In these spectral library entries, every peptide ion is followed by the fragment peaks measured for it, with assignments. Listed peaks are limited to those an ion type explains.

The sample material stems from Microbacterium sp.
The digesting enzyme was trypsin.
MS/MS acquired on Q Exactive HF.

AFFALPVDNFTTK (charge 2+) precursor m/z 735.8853
120.081 52 imm. F
129.103 4 y1-H2O
169.134 5 int PV-CO
185.128 4 int AL
191.118 29 a2
197.129 1 int PV
219.113 50 b2
230.077 1 int DN
248.162 2 y2
267.148 1 int FF-CO
295.145 4 int FF
312.156 4 int PVD
332.196 11 int FAL
349.210 4 y3
366.181 57 b3
409.222 6 a4
426.197 4 int PVDN
437.218 27 b4
496.281 3 y4
522.308 5 a5
550.304 2 b5
573.267 8 int PVDNF
610.320 10 y5
674.318 3 int PVDNFT
725.343 6 y6
824.421 5 y7
903.464 5 y8-H2O
921.467 100 y8
1034.550 14 y9
1105.592 6 y10
1252.664 4 y11
Estimated probability: 0.99

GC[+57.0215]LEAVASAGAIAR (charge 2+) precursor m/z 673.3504
102.056 9 imm. E
175.119 40 y1
190.065 10 a2
201.087 8 int EA
218.060 63 b2
243.134 23 int LE
246.157 8 y2
314.171 26 int LEA
331.143 10 b3
487.297 9 y5
645.369 41 y7
716.406 100 y8
815.471 52 y9
886.515 51 y10
1015.557 41 y11
1128.649 13 y12
Estimated probability: 0.99

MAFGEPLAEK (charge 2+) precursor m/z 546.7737
86.097 26 imm. L/I
102.056 6 imm. E
104.053 85 imm. M
120.081 100 imm. F
129.103 7 y1-H2O
147.113 6 y1
175.091 100 a2
203.085 55 b2
205.098 9 int FG
211.145 5 int PL
282.183 7 int PLA
334.139 5 int FGE
347.194 14 y3
411.227 15 int EPLA
557.332 71 y5
743.398 38 y7
890.463 44 y8
961.499 17 y9
Estimated probability: 0.99

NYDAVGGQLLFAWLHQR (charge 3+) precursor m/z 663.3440
143.118 5 int AV-CO
157.097 2 int VG
159.077 6 int DA-CO
159.092 6 imm. W
171.113 4 int AV
175.119 14 y1
186.088 9 int GQ
187.072 14 int DA
227.175 2 int LL
243.109 33 int GGQ
250.119 100 a2
261.087 21 b2-NH3
278.114 38 b2
299.172 6 int GQL
303.178 18 y2
342.179 5 int VGGQ
343.162 2 int DAVG
350.135 8 int YDA
356.193 17 int GGQL
375.129 5 b3-H2O
376.115 8 b3-NH3
393.141 22 b3
423.209 5 y3-NH3
440.237 28 y3
447.152 4 b4-NH3
464.178 8 b4
553.322 24 y4
739.400 29 y5
810.439 39 y6
940.484 2 y7-NH3
957.506 67 y7
1053.571 2 y8-NH3
1070.591 38 y8
1183.674 17 y9
1311.737 2 y10
1425.776 12 y12
1426.782 12 y12 isotope
Estimated probability: 0.99

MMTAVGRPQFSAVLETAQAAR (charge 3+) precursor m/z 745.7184
155.081 6 int TA-H2O
173.092 13 int TA
175.119 29 y1
200.103 8 int AQ
215.139 9 int LE-CO
226.119 15 int PQ
235.093 100 a2
243.134 10 int LE
246.157 11 y2
263.088 47 b2
317.194 15 y3
346.126 23 b3-H2O
364.135 26 b3
403.201 7 int MTAV
417.162 18 b4-H2O
435.173 9 b4
445.251 21 y4
516.292 36 y5
617.337 74 y6
728.373 10 y7-H2O
814.429 7 y15-NH3++
851.456 17 y16++
851.957 20 y16++ isotope
859.464 92 y8
900.997 10 y17++
901.495 17 y17++ isotope
936.509 13 y18++
937.009 19 y18++ isotope
958.532 25 y9
987.037 32 y19++
987.535 55 y19++ isotope
1029.567 12 y10
1116.604 12 y11
1249.617 9 a12
1277.615 17 b12
1348.689 8 a13
1376.683 12 b13
1377.684 14 b13 isotope
1488.777 15 y14
Estimated probability: 0.99